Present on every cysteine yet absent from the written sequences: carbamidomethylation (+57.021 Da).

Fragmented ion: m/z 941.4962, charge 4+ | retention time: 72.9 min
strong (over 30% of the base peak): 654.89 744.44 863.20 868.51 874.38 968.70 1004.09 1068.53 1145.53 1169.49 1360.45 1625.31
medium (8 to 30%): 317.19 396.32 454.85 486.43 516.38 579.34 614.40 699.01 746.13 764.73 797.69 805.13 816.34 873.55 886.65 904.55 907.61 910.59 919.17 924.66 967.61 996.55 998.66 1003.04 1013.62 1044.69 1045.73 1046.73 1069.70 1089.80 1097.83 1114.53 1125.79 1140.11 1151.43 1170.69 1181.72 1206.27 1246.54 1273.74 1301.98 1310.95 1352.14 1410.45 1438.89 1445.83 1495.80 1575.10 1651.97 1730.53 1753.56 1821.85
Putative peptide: LN[+0.9840]GGAMRVPTPNVSLVDLVAELNQEVTAEEVNAALK (prob. 35%)
Measured neutral mass: 3761.956 Da
Fragment assignments: 516.38 [y5]; 744.44 [y7]; 873.55 [y8]; 1273.74 [y12]; 998.66 [b10]; 654.89 [b13 2+]; 1068.53 [b21 2+]; 1410.45 [b27 2+]; 1445.83 [b28 2+]; 1575.10 [b30 2+]; 1730.53 [y33-H2O 2+]; 396.32 [b5-H2O]; 1181.72 [b23 2+ or a12]

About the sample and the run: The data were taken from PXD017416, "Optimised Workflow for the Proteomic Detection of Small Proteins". The sample comes from Bacillus subtilis subsp. subtilis str. 168. Recorded for this sample: strain: 168 trp+; material: cells (intracellular proteins); extract: Lys-C digest; method: LTQ Orbitrap Elite, CID. Fragmentation = CID. Fragments were measured at unit resolution, so match them within 0.5 m/z.